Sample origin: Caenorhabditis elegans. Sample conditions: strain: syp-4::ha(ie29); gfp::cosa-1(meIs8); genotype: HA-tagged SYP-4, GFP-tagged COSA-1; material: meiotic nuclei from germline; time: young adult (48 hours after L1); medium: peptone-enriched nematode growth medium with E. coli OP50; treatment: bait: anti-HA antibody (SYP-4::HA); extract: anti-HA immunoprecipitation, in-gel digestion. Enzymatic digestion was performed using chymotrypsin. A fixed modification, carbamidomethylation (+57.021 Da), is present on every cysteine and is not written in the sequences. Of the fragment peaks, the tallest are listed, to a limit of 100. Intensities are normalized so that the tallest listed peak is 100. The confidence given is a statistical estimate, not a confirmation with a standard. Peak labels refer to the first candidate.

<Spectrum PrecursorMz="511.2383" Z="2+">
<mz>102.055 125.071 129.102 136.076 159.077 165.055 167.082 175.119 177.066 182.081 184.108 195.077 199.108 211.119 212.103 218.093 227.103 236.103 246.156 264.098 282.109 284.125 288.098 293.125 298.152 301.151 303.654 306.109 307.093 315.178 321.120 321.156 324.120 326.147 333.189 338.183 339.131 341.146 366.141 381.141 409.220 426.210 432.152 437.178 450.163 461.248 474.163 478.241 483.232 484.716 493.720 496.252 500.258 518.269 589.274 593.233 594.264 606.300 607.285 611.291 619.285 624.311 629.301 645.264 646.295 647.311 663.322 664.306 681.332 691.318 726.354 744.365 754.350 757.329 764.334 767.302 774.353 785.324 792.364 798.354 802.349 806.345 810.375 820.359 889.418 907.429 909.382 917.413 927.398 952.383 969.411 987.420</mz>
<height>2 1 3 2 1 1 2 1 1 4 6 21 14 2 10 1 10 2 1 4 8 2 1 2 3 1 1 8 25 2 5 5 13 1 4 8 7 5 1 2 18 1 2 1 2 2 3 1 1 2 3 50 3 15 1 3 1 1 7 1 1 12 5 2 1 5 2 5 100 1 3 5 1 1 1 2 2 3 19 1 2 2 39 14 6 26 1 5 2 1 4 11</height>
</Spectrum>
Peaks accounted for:
* 102.055 = imm. E
* 136.076 = imm. Y
* 159.077 = int. SA
* 182.081 = y1
* 184.108 = a2
* 195.077 = b2-17
* 199.108 = int. PE-28
* 212.103 = b2
* 227.103 = int. PE
* 284.125 = int. PEG
* 303.654 = y5-18(2+)
* 315.178 = int. SAR
* 321.156 = y2-17
* 324.120 = b3-17
* 338.183 = y2
* 341.146 = b3
* 381.141 = b4-17
* 409.220 = y3
* 478.241 = y4-18
* 496.252 = y4
* 606.300 = y5-18
* 607.285 = y5-17
* 624.311 = y5
* 663.322 = y6-18
* 664.306 = y6-17
* 681.332 = y6
* 792.364 = y7-18
* 810.375 = y7
* 889.418 = y8-18
* 907.429 = y8
Best match: NPEGQSARY - very high
Modifications: none
Backbone bonds with an ion: 8 of 8
Protein match: LAMP family protein lmp-1 (lmp-1, Q11117)
Protein positions: 86-94
Precursor neutral mass: 1020.462 Da